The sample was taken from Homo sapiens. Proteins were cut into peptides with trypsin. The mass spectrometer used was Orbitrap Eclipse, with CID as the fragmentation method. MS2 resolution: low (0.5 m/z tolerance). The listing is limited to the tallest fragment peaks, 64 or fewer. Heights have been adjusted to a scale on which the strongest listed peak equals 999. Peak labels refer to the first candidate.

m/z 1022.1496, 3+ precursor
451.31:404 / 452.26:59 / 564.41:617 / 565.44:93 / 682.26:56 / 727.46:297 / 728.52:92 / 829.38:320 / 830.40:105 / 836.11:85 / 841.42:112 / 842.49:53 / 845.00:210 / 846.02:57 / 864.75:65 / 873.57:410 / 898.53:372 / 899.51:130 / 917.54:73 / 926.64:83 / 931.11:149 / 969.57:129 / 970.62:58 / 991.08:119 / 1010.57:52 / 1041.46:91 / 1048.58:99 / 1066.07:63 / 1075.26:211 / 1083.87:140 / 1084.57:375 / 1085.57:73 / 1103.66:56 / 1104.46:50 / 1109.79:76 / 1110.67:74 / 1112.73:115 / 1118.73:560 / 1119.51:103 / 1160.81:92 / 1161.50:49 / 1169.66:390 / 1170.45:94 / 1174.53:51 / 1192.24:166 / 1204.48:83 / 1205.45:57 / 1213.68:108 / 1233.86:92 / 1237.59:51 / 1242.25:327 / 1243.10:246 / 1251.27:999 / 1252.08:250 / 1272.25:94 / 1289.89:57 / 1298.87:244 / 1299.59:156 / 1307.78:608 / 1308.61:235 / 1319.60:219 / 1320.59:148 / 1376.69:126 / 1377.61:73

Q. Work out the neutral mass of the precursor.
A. M = (m/z − 1.00728) × 3 = 3063.427 Da.

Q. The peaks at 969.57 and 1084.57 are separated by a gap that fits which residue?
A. The observed gap, 115.00, agrees with the residue mass of aspartate (D), 115.03.

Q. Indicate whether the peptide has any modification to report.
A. Yes, list carbamidomethylation on C6 and a TMTpro tag on K24.

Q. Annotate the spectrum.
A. b22 2+ (1251.27), y2 (564.41), b23 2+ (1307.78), y17 2+ (1118.73), y13 2+ (873.57), y1 (451.31), b21 2+ (1169.66), y7 (1084.57), y5 (898.53), b22-H2O 2+ (1242.25), b7 (829.38), y3 (727.46), b11 (1319.60), b15 2+ or y12 2+ (845.00), y18 2+ (1192.24), y14 2+ (931.11), b11 13C (1320.59), b19 2+ (1083.87), y5 13C (899.51), y6 (969.57), y9 (1376.69), b17 2+ (991.08), b20 2+ (1112.73), y4 (841.42), y8 (1213.68), b7 13C (830.40), b18 2+ (1048.58), y19 2+ (1272.25), y2 13C (565.44), y3 13C (728.52), b9 (1041.46), y12-H2O 2+ or b15-H2O 2+ (836.11), b16 2+ (926.64), b10 (1204.48), b16-H2O 2+ (917.54), y9 13C (1377.61), y7 13C (1085.57), y1 13C (452.26), y6 13C (970.62), b10 13C (1205.45), b20-H2O 2+ (1103.66), b6 (682.26), y4 13C (842.49)

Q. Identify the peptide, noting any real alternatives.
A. {"AHLSIC(cam)FPDYDGPNTYEDAGNYIK(tmtpro)": "99%"}